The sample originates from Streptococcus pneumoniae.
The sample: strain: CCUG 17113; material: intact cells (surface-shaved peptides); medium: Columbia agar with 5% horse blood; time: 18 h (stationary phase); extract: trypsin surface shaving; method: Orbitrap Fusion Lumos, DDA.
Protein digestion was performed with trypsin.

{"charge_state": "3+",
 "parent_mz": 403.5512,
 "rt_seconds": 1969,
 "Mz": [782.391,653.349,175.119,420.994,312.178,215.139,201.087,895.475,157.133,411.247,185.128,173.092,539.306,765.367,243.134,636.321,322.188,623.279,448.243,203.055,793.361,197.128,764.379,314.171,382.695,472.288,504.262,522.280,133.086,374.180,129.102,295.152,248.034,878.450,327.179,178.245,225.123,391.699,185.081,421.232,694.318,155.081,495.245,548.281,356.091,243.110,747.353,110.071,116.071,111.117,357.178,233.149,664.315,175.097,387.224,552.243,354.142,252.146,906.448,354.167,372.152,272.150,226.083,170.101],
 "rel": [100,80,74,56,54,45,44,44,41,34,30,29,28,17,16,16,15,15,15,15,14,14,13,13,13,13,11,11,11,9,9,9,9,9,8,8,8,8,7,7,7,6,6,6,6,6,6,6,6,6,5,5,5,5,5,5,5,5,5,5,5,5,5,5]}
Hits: {"IAELENQVHR": "99%"}
Modified residues: none
Elemental formula: C51H85N17O17
Monoisotopic mass: 1207.6309 Da
Precursor mass error: +0.7 ppm
Explained intensity: 72%
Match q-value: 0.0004
Measured neutral mass: 1207.632 Da
Peaks accounted for:
175.119	y1
312.178	y2
411.247	y3
539.306	y4
653.349	y5
327.179	y5^2+
782.391	y6
391.699	y6^2+
895.475	y7
448.243	y7^2+
548.281	y9^2+
185.128	b2
314.171	b3
295.152	y2-17
522.280	y4-17
636.321	y5-17
764.379	y6-18
765.367	y6-17
382.695	y6-18^2+
878.450	y7-17
157.133	a2
173.092	internal-AE-28
201.087	internal-AE
215.139	internal-EL-28
225.123	internal-EL-18
243.110	internal-NQ
243.134	internal-EL
354.142	internal-ENQ-18
357.178	internal-LEN
372.152	internal-ENQ
110.071	immonium H